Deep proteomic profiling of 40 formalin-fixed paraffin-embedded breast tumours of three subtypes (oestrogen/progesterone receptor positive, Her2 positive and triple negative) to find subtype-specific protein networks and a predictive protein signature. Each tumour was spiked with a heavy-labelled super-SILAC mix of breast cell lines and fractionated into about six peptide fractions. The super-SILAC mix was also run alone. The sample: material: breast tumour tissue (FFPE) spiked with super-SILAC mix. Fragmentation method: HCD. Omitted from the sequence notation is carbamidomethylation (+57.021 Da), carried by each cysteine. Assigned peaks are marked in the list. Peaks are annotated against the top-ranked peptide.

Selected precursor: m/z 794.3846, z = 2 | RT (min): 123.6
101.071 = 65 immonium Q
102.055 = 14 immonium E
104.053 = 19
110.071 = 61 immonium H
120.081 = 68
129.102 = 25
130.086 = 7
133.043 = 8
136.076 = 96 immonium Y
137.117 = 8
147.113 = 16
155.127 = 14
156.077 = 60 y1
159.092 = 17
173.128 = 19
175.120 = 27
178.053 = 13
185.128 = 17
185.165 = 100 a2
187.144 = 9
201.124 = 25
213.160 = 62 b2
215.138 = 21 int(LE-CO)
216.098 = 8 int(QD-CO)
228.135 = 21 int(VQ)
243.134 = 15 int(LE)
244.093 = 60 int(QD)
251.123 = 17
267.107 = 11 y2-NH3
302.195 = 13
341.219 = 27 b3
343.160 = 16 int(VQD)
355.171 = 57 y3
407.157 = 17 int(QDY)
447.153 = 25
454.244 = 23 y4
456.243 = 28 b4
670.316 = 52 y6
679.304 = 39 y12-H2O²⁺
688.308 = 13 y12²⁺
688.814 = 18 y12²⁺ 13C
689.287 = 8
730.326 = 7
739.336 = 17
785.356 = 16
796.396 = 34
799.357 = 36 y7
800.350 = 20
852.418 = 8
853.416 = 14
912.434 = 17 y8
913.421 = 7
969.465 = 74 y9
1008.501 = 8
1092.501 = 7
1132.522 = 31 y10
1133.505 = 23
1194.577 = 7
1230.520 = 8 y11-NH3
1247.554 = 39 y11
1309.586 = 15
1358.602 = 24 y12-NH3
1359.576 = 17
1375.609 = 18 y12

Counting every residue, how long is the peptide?
Residue count: 14.

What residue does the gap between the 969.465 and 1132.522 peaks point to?
The distance between the peaks is 163.057, which fits the residue mass of tyrosine (Y), 163.063.

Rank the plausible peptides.
LVQDYGLESEVAQH
Conf.: 0.99
Other contenders: -